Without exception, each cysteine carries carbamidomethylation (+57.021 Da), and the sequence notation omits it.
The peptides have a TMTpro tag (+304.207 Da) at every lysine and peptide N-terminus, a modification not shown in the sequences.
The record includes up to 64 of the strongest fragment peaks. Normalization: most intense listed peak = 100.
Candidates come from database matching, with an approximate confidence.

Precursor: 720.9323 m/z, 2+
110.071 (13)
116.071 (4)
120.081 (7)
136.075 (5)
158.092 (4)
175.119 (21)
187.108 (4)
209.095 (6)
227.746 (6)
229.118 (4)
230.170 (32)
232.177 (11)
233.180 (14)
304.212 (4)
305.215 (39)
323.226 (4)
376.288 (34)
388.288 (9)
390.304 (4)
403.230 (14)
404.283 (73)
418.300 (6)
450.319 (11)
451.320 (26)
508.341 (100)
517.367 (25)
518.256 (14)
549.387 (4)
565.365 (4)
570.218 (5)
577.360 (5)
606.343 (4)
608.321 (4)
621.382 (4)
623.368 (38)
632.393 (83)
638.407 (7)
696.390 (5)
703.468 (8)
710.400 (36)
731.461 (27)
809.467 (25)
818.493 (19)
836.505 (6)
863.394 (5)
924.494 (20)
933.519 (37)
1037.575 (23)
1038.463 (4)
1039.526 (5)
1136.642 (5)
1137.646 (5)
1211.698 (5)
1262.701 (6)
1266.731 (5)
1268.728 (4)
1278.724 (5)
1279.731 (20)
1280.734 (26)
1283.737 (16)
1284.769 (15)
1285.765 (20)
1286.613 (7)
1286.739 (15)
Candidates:
- VIDVSN[+0.9840]GK, probability 99%
PTMs: deamidation on N6 | Share of listed intensity explained: 61% | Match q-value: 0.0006 | Protein: Quinone oxidoreductase-like protein 1 (CRYZL1, O95825) | Protein positions: 195-202 | Organism: Homo sapiens | Measured neutral mass: 1439.850 Da | Order not shown by the fragments: none
Assignments:
187.108	int VS
229.118	int ID
305.215	whole tag
376.288	a1
404.283	b1
451.320	y1
508.341	y2
517.367	b2
606.343	y3-NH3
623.368	y3
632.393	b3
703.468	a4
710.400	y4
731.461	b4
809.467	y5
818.493	b5
924.494	y6
933.519	b6
1037.575	y7

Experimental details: Organism(s): Homo sapiens. Cell lysis in 8 M urea/EPPS, reduction (TCEP), alkylation (iodoacetamide), chloroform-methanol precipitation, Lys-C/trypsin digestion, TMTpro/TMTproD labelling with bridge channel, pooling, Sep-Pak desalting; Orbitrap Exploris 480 / Eclipse LC-MS/MS. Sample conditions: material: cells. The digestion used trypsin. The peptide ions were fragmented by HCD.